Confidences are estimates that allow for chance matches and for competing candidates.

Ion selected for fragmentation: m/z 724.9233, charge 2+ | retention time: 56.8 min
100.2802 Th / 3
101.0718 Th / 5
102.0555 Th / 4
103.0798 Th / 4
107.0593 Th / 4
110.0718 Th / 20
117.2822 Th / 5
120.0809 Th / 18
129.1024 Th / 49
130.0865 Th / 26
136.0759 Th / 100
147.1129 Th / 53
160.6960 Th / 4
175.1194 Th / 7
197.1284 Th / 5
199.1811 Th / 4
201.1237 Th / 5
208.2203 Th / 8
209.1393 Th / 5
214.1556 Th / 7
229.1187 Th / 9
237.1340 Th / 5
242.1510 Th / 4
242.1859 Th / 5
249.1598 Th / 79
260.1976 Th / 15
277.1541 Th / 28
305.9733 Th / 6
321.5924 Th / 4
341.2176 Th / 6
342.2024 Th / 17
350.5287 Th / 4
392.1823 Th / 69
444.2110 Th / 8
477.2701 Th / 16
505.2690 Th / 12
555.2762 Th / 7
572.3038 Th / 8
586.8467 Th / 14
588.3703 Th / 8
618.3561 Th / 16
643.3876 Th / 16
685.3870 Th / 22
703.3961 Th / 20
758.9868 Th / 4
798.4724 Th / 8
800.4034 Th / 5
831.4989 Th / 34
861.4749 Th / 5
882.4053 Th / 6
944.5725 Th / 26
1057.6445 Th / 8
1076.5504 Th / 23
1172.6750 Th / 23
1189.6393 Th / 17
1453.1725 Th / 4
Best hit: YLDLLKDTNLIK [confident, 99%]
Modifications: none
Chemical formula: C67H113N15O20
Calculated monoisotopic mass: 1447.8286 Da
Mass error: +2.4 ppm
From protein: Glutamyl aminopeptidase (ENPEP, Q07075)
Ions assigned:
  129.1024 y1-H2O
  130.0865 y1-NH3
  136.0759 imm(Y)
  147.1129 y1
  201.1237 int. LD-CO
  229.1187 int. LD
  242.1859 y2-H2O
  249.1598 a2
  260.1976 y2
  277.1541 b2
  341.2176 int. NLI
  342.2024 int. LDL
  392.1823 b3
  444.2110 int. DTNL
  477.2701 a4
  505.2690 b4
  586.8467 y10++
  588.3703 y5
  618.3561 b5
  643.3876 y11++
  685.3870 y6-H2O
  703.3961 y6
  831.4989 y7
  861.4749 b7
  944.5725 y8
  1057.6445 y9
  1076.5504 b9
  1172.6750 y10
  1189.6393 b10

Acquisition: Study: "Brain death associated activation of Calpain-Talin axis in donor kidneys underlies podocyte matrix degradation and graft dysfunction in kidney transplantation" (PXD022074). Sample: Homo sapiens. The protease used was trypsin. Spectra were acquired on Q Exactive HF.